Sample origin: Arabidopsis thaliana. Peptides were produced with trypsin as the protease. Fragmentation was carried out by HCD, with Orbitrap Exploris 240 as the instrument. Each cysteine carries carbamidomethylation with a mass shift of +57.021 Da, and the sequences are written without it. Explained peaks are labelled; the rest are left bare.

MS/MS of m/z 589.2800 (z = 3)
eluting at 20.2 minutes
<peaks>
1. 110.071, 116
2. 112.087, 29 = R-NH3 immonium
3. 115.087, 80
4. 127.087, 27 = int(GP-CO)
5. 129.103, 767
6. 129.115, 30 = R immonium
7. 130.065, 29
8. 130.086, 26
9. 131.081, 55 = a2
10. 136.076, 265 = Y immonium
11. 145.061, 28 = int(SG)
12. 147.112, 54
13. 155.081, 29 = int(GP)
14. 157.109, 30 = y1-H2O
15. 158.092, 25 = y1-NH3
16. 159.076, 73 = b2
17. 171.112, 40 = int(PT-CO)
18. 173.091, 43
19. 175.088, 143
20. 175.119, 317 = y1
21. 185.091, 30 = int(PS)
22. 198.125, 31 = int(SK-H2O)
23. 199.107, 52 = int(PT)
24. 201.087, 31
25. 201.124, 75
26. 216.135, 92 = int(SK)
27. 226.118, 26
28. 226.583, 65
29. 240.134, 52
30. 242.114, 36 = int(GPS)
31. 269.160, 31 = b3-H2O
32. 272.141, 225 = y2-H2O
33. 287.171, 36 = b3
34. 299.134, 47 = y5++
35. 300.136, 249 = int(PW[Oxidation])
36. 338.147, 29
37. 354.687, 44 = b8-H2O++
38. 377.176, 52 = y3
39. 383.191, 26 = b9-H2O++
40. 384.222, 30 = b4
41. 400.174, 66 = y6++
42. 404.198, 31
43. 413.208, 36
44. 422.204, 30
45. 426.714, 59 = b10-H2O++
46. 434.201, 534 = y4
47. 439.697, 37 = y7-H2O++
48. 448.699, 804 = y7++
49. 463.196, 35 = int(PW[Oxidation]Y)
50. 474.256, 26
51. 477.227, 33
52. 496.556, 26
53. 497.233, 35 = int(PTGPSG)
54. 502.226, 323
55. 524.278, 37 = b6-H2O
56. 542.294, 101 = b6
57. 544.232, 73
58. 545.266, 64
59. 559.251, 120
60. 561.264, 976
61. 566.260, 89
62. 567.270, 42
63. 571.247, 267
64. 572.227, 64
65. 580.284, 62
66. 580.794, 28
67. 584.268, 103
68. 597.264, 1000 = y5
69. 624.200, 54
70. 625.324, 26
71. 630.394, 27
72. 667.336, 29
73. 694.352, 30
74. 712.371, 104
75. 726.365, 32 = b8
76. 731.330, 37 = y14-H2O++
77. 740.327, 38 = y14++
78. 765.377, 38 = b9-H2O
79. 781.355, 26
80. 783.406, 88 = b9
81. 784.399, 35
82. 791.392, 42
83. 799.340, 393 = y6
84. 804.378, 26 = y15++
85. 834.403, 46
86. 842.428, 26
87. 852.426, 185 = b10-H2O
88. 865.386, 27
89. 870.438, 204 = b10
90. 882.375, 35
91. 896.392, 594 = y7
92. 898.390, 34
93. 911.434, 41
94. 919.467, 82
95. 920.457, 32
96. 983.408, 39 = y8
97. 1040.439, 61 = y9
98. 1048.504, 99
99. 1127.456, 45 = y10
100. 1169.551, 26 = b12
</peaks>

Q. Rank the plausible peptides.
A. ASKPTGPSGSPW[Oxidation]YGSDR
Estimated confidence: 90%